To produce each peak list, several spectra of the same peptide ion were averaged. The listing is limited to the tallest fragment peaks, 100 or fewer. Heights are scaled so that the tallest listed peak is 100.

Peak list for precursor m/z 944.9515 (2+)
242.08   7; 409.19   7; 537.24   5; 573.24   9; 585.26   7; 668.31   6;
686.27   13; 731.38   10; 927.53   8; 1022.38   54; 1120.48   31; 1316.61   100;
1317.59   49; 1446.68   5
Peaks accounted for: b5 (573.24) | y10 (1120.48) | y12 (1316.61) | y12 M+1 (1317.59)
Peptide call: LVAC[+57.0215]EPVVPEETDSSTR
Posterior probability: 0.60
Other possibilities: none of these - 0.40

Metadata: The sample was prepared from Zea mays. Ions fragmented via HCD. Expect fragment mass errors of up to 0.5 m/z.